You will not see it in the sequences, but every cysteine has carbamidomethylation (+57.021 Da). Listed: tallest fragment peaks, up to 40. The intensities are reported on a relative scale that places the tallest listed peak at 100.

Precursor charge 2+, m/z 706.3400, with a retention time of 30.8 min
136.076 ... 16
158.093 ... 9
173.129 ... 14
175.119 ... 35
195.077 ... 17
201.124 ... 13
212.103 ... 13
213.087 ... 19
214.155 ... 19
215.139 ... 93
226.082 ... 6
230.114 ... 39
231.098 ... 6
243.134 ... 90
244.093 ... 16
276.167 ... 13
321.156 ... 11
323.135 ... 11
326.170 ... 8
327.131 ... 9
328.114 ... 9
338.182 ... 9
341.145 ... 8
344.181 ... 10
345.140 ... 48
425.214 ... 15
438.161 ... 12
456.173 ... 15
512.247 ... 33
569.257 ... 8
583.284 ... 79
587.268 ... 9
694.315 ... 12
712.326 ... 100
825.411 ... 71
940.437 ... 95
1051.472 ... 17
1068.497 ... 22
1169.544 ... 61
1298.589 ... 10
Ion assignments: 175.119 (y1 +R); 338.182 (y2 +Y); 425.214 (y3 +S); 512.247 (y4 +S); 583.284 (y5 +A); 712.326 (y6 +E); 825.411 (y7 +I); 940.437 (y8 +D); 1068.497 (y9 +Q); 1169.544 (y10 +T); 1298.589 (y11 +E); 243.134 (b2 +IE); 344.181 (b3 +T); 587.268 (b5 +QD); 158.093 (y1-NH3); 321.156 (y2-NH3); 694.315 (y6-H2O); 1051.472 (y9-NH3); 326.170 (b3-H2O); 569.257 (b5-H2O); 215.139 (a2); 212.103 (int(TQ-H2O)); 213.087 (int(ET-H2O)); 230.114 (int(TQ)); 231.098 (int(ET)); 244.093 (int(QD)); 327.131 (int(TQD-H2O)); 345.140 (int(TQD)); 136.076 (Imm-Y)
Suggested sequence: IETQDIEASSYR (confidence 0.99)
Calculated monoisotopic mass: 1410.6627 Da; Precursor error: +2.0 ppm; Bonds covered: 11 of 11; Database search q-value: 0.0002; Source protein: Complement C5 (C5, A0A9L0RMF3); Location: 1381-1392; Species: Equus caballus; Neutral mass: 1410.665 Da; Residues the ladder does not order: none

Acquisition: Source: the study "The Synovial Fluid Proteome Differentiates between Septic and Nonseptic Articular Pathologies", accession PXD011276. Organism: Equus caballus. Sample conditions: material: synovial fluid; health: osteoarthritis; extract: ProteoMiner low-abundance protein enrichment, on-bead tryptic digest. Protease for the digest: trypsin. Note that the instrument was Q Exactive.